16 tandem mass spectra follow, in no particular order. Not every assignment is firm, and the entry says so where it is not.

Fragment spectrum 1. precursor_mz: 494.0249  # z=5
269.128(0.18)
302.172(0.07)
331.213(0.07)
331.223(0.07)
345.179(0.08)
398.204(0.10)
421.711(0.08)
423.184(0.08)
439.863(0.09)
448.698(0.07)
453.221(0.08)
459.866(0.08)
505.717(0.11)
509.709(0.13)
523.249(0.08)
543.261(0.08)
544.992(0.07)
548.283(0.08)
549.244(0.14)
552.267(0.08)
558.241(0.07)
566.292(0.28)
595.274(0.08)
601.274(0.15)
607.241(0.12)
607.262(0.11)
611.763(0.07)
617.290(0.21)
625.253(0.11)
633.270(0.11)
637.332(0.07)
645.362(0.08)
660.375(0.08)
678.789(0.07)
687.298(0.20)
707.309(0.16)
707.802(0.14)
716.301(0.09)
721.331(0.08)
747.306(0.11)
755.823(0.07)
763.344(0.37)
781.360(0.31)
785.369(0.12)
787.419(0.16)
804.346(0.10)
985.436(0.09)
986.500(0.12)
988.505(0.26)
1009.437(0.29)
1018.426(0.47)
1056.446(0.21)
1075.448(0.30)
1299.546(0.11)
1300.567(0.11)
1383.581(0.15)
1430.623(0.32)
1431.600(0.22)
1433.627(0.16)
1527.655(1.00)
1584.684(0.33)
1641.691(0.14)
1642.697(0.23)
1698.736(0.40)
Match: unknown

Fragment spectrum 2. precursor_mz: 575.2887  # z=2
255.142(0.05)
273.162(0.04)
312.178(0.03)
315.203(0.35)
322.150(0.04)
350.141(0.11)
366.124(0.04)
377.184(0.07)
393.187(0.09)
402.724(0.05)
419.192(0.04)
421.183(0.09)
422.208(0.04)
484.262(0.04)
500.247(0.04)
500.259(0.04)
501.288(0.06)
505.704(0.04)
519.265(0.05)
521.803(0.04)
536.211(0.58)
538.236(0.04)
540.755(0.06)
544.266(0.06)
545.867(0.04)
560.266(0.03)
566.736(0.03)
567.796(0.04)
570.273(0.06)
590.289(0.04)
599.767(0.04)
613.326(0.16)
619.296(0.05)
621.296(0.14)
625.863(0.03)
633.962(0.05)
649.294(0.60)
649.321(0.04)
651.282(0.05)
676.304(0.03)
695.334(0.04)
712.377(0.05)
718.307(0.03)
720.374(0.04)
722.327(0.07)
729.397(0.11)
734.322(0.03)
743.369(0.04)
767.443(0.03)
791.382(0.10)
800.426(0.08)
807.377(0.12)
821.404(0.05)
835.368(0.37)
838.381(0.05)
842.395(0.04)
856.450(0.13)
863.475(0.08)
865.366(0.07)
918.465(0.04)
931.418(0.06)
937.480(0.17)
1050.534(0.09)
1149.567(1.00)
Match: [-18.0106]-ETHADLWPAK
Confidence: 0.45
Assignments: 315.203: y(3), 322.150: a(3), 350.141: b(3), 393.187: a(4), 421.183: b(4), 484.262: y(4)-NH3, 501.288: y(4), 536.211: b(5), 621.296: a(6), 649.294: b(6), 712.377: y(6)-NH3, 729.397: y(6), 800.426: y(7), 807.377: a(7), 835.368: b(7), 937.480: y(8), 1149.567: parent

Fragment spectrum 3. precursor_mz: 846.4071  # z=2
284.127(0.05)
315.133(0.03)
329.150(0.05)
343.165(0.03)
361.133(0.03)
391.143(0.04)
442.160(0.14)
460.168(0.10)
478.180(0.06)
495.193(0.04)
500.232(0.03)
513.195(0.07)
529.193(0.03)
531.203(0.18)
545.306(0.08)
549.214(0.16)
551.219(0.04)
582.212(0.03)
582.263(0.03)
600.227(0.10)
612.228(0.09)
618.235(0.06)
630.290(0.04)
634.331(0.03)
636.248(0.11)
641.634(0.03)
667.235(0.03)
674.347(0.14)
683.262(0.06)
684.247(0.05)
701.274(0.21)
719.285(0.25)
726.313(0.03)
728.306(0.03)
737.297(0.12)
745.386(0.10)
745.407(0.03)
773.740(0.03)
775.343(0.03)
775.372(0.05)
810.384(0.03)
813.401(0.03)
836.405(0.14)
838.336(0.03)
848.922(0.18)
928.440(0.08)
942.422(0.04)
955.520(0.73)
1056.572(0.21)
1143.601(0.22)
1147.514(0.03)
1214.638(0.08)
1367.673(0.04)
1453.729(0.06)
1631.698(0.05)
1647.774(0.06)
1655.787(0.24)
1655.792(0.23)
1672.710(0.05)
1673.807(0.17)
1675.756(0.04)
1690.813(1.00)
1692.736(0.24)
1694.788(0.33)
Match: SDSSTASTPIAEQIER
Confidence: 0.90
Mods: none
Cleavage: one end was not made by the enzyme
Order not fixed by the main ion series: S1-T5, P9-I10, Q13-R16
Assignments: 460.168: b(5)-H2O, 478.180: b(5), 531.203: b(6)-H2O, 545.306: y(4), 549.214: b(6), 618.235: b(7)-H2O, 636.248: b(7), 674.347: y(5), 719.285: b(8)-H2O, 737.297: b(8), 745.386: y(6), 955.520: y(8), 1056.572: y(9), 1143.601: y(10), 1147.514: b(12), 1214.638: y(11)

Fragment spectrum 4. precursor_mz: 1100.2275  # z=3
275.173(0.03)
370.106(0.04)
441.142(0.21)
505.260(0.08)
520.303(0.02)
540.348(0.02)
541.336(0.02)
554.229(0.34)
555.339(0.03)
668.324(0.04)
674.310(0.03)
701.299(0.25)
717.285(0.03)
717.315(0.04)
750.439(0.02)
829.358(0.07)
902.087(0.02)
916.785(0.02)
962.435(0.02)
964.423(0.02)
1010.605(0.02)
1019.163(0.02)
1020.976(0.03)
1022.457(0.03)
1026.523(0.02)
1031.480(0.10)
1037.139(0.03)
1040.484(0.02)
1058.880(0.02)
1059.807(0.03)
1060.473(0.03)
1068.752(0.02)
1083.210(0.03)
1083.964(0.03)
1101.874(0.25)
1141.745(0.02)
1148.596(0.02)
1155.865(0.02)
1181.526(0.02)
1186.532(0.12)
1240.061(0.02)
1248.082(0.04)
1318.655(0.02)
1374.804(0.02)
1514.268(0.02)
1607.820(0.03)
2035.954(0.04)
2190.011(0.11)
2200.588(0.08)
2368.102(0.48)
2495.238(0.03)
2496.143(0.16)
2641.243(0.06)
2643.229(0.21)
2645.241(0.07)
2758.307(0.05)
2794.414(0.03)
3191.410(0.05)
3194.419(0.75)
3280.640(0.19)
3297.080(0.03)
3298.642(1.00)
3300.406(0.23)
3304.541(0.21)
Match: IGK[+57.0215]ALQSLAAVFSSSGYQGETDLNDAITEAGK
Confidence: 0.20
Also possible: [+57.0215]-IGKALQSLAAVFSSSGYQGETDLNDAITEAGK, probability 0.10
The doubt is over which residue is modified.
Assignments (top candidate): 275.173: y(3), 505.260: y(5), 540.348: b(5), 555.339: b(11)(2+), 1010.605: b(10), 1026.523: b(20)(2+), 2190.011: y(21), 2495.238: b(24), 2794.414: b(27), 3298.642: parent

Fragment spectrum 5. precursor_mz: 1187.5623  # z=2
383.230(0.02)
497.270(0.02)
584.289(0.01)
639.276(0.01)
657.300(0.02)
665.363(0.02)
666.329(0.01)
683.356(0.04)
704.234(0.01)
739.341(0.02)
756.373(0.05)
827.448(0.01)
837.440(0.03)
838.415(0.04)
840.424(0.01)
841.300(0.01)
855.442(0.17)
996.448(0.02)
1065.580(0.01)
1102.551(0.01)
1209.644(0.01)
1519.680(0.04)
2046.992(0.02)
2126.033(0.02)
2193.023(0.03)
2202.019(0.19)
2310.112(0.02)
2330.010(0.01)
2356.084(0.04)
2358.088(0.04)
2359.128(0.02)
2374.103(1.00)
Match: ATPLNC[+57.0215]VVPLGSPLNHGC[+57.0215]GTM[+15.9949]Y
Confidence: 0.99
Mods: carbamidomethylation on C6, carbamidomethylation on C18 and oxidation on M21
Cleavage: one end was not made by the enzyme
Order not fixed by the main ion series: A1-T2, P3-L4, P9-L10, G11-S12, P13-N15, G17-M21
Assignments: 383.230: b(4), 497.270: b(5), 584.289: internal PLNC[+57.0215]V, 657.300: b(6), 683.356: internal PLNC[+57.0215]VV, 704.234: y(6), 739.341: b(7)-NH3, 756.373: b(7), 827.448: a(8), 837.440: b(8)-H2O, 838.415: b(8)-NH3, 841.300: y(7), 855.442: b(8), 996.448: y(18)(2+), 1065.580: b(10), 1209.644: b(12), 1519.680: y(14), 2193.023: b(21), 2202.019: y(20), 2374.103: parent

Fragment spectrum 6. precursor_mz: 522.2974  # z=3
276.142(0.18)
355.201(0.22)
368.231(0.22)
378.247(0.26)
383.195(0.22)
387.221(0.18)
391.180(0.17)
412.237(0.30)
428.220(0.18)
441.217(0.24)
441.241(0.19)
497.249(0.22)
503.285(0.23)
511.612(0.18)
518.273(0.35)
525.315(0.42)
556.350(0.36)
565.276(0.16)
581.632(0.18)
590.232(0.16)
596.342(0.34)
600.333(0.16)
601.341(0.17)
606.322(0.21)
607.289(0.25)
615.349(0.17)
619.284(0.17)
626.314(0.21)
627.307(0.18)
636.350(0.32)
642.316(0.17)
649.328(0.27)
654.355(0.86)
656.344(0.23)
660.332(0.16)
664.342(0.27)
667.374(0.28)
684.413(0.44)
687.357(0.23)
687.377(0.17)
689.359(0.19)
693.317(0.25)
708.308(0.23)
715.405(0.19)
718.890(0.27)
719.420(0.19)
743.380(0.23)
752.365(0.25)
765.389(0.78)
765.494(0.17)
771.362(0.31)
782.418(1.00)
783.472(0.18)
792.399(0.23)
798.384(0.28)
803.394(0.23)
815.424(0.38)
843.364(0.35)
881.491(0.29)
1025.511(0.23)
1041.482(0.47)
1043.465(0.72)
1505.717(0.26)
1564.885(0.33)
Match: KKLDAQVQELH[+57.0215]AK
Confidence: 0.70
Assignments: 383.195: y(6)-NH3(2+), 412.237: y(3), 441.241: y(7)(2+), 525.315: y(4), 556.350: b(5), 565.276: internal QELH[+57.0215], 636.350: y(5)-H2O, 654.355: y(5), 667.374: b(6)-NH3, 684.413: b(6), 718.890: y(12)(2+), 765.389: y(6)-NH3, 782.418: y(6), 783.472: b(7), 881.491: y(7), 1564.885: parent

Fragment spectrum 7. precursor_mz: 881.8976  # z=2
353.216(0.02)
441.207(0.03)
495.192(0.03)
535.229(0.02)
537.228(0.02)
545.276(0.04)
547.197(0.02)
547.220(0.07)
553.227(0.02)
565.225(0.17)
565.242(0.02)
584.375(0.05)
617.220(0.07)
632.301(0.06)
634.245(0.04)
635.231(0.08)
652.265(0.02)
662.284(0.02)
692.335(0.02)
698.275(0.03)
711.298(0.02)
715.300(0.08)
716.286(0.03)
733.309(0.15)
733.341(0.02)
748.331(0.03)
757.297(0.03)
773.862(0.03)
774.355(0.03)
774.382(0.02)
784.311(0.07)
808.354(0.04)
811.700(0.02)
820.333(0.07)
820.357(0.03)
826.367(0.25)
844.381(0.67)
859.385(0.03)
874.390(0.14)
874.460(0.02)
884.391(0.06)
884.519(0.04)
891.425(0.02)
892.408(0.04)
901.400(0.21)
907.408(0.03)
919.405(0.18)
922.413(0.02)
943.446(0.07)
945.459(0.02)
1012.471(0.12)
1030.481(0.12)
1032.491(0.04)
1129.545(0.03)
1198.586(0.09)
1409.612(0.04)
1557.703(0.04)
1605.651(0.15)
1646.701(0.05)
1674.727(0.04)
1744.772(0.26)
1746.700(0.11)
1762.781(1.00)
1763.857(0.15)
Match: TDYNAS[-18.0106]VSVPDSSGPER
Confidence: 0.85
Mods: dehydration on S6
Order not fixed by the main ion series: T1-D2, N4-A5, P10-D11, S13-R17
Assignments: 441.207: y(4)-NH3, 537.228: a(5), 545.276: y(5), 547.220: b(5)-H2O, 565.225: b(5), 617.220: b(6)-NH3, 632.301: y(6), 634.245: b(6), 692.335: y(14)(2+), 715.300: b(7)-H2O, 716.286: b(7)-NH3, 733.309: b(7), 773.862: y(15)(2+), 820.357: b(8), 826.367: y(8)-H2O, 844.381: y(8), 891.425: a(9), 901.400: b(9)-H2O, 919.405: b(9), 943.446: y(9), 1012.471: y(10)-H2O, 1030.481: y(10), 1129.545: y(11), 1198.586: y(12), 1762.781: parent

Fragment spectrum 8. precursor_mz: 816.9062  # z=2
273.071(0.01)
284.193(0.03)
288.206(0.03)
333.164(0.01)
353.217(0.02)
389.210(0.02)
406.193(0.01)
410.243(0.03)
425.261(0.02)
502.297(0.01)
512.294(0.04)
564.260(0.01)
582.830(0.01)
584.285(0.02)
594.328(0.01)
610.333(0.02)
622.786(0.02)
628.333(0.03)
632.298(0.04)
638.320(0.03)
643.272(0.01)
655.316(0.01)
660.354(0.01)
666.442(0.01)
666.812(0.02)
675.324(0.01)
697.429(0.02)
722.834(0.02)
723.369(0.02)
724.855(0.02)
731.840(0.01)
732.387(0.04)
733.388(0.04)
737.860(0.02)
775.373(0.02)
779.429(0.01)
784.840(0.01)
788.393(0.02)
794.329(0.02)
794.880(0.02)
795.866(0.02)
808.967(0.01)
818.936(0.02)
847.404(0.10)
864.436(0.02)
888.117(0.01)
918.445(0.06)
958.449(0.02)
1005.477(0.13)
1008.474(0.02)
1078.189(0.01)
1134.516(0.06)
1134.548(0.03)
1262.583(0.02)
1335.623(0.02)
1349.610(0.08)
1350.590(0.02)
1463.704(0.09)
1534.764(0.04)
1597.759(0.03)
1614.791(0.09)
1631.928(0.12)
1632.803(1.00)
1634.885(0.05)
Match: GLLSQESADGYSHLR
Confidence: 0.99
Mods: none
Cleavage: one end was not made by the enzyme
Order not fixed by the main ion series: L14-R15
Assignments: 284.193: b(3), 288.206: y(2), 353.217: b(4)-H2O, 425.261: y(3), 512.294: y(4), 622.786: y(11)-H2O(2+), 628.333: b(6), 722.834: y(13)-H2O(2+), 731.840: y(13)(2+), 732.387: y(6), 788.393: y(14)(2+), 847.404: y(7), 918.445: y(8), 958.449: b(10), 1005.477: y(9), 1134.516: y(10), 1262.583: y(11), 1349.610: y(12), 1632.803: parent

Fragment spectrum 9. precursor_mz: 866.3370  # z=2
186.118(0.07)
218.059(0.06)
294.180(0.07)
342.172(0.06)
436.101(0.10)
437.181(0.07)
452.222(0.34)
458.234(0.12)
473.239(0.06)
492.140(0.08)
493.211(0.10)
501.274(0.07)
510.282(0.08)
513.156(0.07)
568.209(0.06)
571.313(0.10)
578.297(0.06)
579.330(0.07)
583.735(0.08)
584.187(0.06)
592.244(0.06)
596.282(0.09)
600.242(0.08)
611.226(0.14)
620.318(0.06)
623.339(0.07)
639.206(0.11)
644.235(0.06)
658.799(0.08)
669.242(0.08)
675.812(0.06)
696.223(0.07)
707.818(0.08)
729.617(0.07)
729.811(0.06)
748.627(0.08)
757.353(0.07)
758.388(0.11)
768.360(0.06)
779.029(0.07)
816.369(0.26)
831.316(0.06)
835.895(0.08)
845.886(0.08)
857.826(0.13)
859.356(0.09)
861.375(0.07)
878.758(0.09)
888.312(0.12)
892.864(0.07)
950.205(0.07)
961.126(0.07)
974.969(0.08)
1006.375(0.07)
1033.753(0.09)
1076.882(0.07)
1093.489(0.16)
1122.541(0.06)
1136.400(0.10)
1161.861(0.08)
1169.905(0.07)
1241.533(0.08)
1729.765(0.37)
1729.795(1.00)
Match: GC[+57.0215]GC[+57.0215]GFGGYGYGSGYGR
Confidence: 0.85
Mods: carbamidomethylation on C2 and carbamidomethylation on C4
Cleavage: one end was not made by the enzyme
Order not fixed by the main ion series: G1-C2, G3-G5, G8-Y9, G10-Y11, G12-S13, G14-R17
Assignments: 218.059: b(2), 452.222: y(4), 492.140: b(5), 596.282: y(6), 639.206: b(6), 696.223: b(7), 816.369: y(8), 857.826: parent-NH3(2+), 1093.489: y(11), 1136.400: b(11)

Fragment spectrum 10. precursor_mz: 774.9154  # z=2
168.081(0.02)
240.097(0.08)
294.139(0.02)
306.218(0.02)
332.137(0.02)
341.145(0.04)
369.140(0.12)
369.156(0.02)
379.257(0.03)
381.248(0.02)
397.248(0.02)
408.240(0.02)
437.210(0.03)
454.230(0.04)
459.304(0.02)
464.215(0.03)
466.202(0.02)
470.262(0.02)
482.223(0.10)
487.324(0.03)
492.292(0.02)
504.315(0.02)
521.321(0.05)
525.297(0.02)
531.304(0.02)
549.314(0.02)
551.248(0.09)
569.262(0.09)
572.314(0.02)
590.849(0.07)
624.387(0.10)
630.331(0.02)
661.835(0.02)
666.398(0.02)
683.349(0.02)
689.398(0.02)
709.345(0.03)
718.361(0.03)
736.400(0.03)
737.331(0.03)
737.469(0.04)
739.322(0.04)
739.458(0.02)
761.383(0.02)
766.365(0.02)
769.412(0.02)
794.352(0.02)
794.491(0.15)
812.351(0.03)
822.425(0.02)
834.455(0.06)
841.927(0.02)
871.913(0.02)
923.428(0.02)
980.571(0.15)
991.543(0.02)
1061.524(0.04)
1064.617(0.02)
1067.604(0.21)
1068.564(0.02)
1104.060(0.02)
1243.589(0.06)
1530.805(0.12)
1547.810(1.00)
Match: [-18.0106]-EQELSWGLHQIVK
Confidence: 0.75
Assignments: 240.097: b(2), 341.145: a(3), 369.140: b(3), 454.230: a(4), 464.215: b(4)-H2O, 482.223: b(4), 487.324: y(4), 492.292: internal LHQI, 525.297: y(9)-H2O(2+), 551.248: b(5)-H2O, 569.262: b(5), 590.849: y(10)(2+), 624.387: y(5), 737.331: b(6)-H2O, 737.469: y(6), 794.352: b(7)-H2O, 794.491: y(7), 812.351: b(7), 980.571: y(8), 1067.604: y(9)

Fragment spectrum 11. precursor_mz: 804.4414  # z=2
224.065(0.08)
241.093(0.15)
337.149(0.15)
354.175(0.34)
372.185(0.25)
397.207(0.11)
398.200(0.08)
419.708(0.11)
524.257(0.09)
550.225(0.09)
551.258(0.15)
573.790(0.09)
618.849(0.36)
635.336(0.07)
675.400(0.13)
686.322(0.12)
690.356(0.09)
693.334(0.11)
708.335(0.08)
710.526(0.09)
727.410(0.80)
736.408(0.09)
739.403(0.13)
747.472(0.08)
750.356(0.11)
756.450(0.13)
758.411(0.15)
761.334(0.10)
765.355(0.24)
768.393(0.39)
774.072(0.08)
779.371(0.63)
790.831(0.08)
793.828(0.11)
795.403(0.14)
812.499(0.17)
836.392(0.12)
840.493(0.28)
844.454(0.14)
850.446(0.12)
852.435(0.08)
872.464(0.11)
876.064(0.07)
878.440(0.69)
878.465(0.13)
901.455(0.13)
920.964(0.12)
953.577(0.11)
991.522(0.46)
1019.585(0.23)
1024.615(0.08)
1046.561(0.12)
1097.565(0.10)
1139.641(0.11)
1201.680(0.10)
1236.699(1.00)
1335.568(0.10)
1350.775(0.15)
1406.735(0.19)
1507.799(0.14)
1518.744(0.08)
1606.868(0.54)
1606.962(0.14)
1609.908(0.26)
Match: [+57.0215]-NSLPDALLPNLLDR
Confidence: 0.70
Assignments: 241.093: b(2)-H2O, 354.175: b(3)-H2O, 372.185: b(3), 397.207: internal LPDA, 618.849: y(11)(2+), 675.400: y(12)(2+), 727.410: y(6), 768.393: b(7), 840.493: y(7), 953.577: y(8), 1024.615: y(9), 1139.641: y(10), 1236.699: y(11)

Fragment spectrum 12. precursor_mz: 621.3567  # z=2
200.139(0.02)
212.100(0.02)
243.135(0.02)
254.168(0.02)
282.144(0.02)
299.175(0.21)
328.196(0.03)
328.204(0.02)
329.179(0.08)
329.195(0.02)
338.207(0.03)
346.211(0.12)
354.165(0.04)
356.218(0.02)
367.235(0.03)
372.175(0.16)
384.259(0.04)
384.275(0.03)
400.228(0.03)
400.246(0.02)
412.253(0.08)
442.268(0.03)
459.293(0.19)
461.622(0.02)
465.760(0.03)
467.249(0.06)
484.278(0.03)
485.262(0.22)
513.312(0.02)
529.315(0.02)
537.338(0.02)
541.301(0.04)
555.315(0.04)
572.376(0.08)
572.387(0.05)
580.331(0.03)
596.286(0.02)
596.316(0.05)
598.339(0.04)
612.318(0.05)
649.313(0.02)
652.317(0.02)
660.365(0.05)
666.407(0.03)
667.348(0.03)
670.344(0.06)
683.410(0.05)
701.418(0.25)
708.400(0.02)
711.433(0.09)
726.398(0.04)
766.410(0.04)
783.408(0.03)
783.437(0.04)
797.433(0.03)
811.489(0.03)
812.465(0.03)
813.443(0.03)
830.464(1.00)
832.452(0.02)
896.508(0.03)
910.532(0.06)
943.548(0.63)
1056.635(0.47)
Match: [+57.0215]-GALIEELLQAK
Confidence: 0.70
Assignments: 200.139: y(2)-H2O, 243.135: internal IE, 299.175: b(3), 328.196: y(3)-H2O, 329.179: y(3)-NH3, 338.207: internal LIE-H2O, 346.211: y(3), 354.165: internal IEE-H2O, 356.218: internal LIE, 372.175: internal IEE, 384.259: a(4), 412.253: b(4), 442.268: y(4)-NH3, 459.293: y(4), 484.278: internal ELLQ, 485.262: internal LIEE, 541.301: b(5), 572.376: y(5), 670.344: b(6), 683.410: y(6)-H2O, 701.418: y(6), 783.437: b(7), 812.465: y(7)-H2O, 813.443: y(7)-NH3, 830.464: y(7), 896.508: b(8), 943.548: y(8), 1056.635: y(9)

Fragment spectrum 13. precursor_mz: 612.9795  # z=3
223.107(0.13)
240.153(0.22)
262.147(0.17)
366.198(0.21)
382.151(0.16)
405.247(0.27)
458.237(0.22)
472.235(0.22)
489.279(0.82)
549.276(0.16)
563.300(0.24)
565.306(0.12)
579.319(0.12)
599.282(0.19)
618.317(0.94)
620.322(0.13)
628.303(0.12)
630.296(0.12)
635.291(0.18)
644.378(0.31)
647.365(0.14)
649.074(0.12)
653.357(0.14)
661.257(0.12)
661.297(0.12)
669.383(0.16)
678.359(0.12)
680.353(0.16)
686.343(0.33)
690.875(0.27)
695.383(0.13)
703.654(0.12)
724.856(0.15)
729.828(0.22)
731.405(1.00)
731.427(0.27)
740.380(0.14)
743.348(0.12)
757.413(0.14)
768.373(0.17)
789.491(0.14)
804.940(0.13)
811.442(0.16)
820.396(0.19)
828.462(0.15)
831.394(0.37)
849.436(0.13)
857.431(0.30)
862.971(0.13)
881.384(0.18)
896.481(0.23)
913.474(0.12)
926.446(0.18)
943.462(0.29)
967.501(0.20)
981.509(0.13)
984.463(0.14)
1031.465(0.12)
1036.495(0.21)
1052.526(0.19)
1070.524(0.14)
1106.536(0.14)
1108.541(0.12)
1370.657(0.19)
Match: EKEIN[+0.9840]GLASYLENLSR
Confidence: 0.75
Assignments: 262.147: y(2), 366.198: y(6)(2+), 472.235: b(9)(2+), 489.279: y(4), 618.317: y(5), 731.405: y(6), 768.373: b(7)-NH3, 926.446: b(9)-NH3, 943.462: b(9), 981.509: y(8), 1052.526: y(9), 1106.536: b(10)

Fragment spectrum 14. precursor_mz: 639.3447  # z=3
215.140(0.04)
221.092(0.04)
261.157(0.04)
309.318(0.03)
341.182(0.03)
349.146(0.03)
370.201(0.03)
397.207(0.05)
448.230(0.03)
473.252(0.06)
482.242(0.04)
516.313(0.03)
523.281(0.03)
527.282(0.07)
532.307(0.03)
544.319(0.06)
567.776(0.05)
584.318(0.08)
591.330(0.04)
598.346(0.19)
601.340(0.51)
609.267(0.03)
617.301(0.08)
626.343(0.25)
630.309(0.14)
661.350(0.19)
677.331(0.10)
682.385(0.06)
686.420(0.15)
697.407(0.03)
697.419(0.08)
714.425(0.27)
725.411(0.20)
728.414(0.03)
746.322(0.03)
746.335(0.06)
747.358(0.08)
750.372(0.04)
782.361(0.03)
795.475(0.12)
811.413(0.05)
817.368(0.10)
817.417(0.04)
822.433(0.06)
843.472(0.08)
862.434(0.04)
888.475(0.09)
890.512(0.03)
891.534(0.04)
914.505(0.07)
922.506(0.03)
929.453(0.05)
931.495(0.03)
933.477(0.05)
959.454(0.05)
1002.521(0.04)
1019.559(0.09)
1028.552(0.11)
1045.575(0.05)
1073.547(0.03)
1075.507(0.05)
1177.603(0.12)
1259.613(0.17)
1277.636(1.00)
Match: VR[+14.0157]PC[+57.0215]VVYGGAEIGQQIR
Confidence: 0.85
Mods: methylation on R2 and carbamidomethylation on C4
Order not fixed by the main ion series: V1-V5, Q14-R17
Assignments: 473.252: b(8)(2+), 544.319: y(4), 584.318: y(5)-NH3, 598.346: a(5), 601.340: y(5), 626.343: b(5), 697.419: a(6), 714.425: y(6), 725.411: b(6), 843.472: y(7), 888.475: b(7), 914.505: y(8), 1002.521: b(9), 1028.552: y(10), 1073.547: b(10)

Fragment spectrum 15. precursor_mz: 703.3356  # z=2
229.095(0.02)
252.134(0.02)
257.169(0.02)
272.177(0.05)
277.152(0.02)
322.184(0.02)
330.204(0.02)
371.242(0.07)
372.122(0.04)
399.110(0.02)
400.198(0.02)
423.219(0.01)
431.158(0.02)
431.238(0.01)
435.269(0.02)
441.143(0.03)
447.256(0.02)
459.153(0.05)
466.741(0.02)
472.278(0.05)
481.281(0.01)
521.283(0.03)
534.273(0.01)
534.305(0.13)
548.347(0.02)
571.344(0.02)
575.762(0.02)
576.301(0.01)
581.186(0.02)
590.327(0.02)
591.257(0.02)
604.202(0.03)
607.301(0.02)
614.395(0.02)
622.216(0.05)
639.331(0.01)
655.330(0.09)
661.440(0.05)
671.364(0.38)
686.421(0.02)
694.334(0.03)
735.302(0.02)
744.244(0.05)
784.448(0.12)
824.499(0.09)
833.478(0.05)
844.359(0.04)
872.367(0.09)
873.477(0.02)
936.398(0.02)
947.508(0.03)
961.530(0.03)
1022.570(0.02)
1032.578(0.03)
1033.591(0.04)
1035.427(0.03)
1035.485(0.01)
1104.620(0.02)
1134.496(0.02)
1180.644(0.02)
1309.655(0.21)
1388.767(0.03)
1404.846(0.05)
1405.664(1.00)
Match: C[+39.9949]LDSYLHYVPR
Confidence: 0.70
Assignments: 371.242: y(3), 372.122: b(3), 400.198: internal HYV, 431.158: a(4), 441.143: b(4)-H2O, 459.153: b(4), 534.305: y(4), 604.202: b(5)-H2O, 622.216: b(5), 671.364: y(5), 694.334: parent-H2O(2+), 735.302: b(6), 784.448: y(6), 872.367: b(7), 947.508: y(7), 1035.427: b(8), 1134.496: b(9), 1405.664: parent

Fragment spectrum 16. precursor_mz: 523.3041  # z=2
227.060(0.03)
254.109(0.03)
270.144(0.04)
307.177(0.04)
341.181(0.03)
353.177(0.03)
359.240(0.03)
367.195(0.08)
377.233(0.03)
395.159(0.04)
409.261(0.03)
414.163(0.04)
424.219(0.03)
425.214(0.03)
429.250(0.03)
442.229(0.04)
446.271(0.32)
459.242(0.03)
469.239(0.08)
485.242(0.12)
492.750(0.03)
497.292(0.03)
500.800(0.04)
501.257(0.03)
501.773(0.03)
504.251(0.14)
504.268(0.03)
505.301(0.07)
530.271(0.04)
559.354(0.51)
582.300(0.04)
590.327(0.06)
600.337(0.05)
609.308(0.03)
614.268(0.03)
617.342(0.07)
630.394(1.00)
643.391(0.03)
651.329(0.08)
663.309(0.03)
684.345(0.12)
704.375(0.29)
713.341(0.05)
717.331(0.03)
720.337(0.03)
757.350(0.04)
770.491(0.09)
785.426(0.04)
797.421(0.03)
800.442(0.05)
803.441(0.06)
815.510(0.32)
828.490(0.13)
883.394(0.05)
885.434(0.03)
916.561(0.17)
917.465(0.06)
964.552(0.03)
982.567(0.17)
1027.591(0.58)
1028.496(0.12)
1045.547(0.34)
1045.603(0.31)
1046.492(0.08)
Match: ETK[+57.0215]ALSLAR
Confidence: 0.90
Mods: carbamidomethylation on K3
Order not fixed by the main ion series: A8-R9
Assignments: 359.240: y(3), 429.250: y(4)-NH3, 446.271: y(4), 469.239: b(4)-H2O, 559.354: y(5), 600.337: b(5), 630.394: y(6), 800.442: b(7), 815.510: y(7), 916.561: y(8), 1045.603: parent

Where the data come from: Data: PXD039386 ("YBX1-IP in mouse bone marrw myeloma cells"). Sample species: Mus musculus. Proteins interacting with YBX1 were immunoprecipitated from total lysate of mouse bone marrow myeloma cells using a YBX1 antibody and identified by mass spectrometry. Recorded for this sample: material: bone marrow myeloma cells; treatment: immunoprecipitation with anti-YBX1 antibody; extract: YBX1 immunoprecipitate, in-gel trypsin digest. The protein sample was treated with trypsin for digestion. Spectra from Q Exactive HF, fragmentation method CID.